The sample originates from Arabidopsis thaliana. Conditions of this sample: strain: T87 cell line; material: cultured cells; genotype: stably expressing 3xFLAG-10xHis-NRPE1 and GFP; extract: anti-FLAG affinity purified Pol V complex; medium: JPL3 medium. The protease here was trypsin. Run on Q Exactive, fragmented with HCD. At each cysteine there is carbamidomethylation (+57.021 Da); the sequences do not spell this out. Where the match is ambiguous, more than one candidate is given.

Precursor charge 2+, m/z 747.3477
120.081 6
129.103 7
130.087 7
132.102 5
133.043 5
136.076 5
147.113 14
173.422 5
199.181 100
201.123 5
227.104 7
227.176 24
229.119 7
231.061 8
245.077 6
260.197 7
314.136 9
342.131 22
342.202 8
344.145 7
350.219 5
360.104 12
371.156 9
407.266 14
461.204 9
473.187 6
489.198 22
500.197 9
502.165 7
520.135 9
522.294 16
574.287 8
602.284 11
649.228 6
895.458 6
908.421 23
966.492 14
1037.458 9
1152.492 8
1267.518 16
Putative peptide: LLDDECPEDFIK
Confidence: very strong
Lower-ranked matches: n/a
Modifications: only the fixed ones | Error: +3.5 ppm | Share of listed intensity explained: 80% | Bonds covered: 8 of 11 | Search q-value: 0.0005 | Termini: one end was not made by the enzyme
Matched peaks:
m/z 120.081: imm. F
m/z 129.103: y1-18
m/z 130.087: y1-17
m/z 133.043: imm. C(cam)
m/z 147.113: y1
m/z 199.181: a2
m/z 201.123: int(LD-28)
m/z 227.104: int(PE)
m/z 227.176: b2
m/z 229.119: int(LD)
m/z 231.061: int(DD)
m/z 245.077: int(DE)
m/z 260.197: y2
m/z 342.131: int(PED)
m/z 342.202: b3
m/z 344.145: int(LDD)
m/z 360.104: int(DDE)
m/z 407.266: y3
m/z 473.187: int(LDDE)
m/z 489.198: int(PEDF)
m/z 520.135: int(DDEC)
m/z 522.294: y4
m/z 602.284: int(PEDFI)
m/z 908.421: y7
m/z 1037.458: y8
m/z 1152.492: y9
m/z 1267.518: y10